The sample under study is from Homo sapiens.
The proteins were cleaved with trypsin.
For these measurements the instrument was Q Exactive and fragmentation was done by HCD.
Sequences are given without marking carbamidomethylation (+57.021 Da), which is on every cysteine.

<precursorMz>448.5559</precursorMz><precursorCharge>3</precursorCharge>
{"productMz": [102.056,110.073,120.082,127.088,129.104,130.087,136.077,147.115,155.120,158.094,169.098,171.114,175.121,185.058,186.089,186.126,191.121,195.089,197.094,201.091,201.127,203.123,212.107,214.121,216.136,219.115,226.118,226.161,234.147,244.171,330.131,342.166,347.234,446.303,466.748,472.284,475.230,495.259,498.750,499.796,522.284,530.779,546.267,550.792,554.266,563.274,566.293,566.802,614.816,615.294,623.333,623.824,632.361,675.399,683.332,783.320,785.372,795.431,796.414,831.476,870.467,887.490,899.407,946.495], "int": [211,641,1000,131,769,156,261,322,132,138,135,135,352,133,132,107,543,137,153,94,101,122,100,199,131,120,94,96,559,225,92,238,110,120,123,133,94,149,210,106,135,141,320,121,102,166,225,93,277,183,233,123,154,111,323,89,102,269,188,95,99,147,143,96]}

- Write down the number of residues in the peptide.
  12 amino acid residues.

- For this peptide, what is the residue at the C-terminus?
  It is arginine (R).

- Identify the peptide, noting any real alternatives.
  * AFEAELHANADR (prob. 0.99)

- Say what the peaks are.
  102.056 Imm-E; 110.073 Imm-H; 120.082 Imm-F; 158.094 y1-NH3; 175.121 y1; 191.121 a2; 219.115 b2; 330.131 EAE internal; 342.166 y6 2+; 475.230 y4; 498.750 y9 2+; 546.267 y5; 554.266 y10-H2O 2+; 563.274 y10 2+; 683.332 y6; 796.414 y7

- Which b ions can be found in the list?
  b2.

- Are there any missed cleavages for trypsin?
  There are none.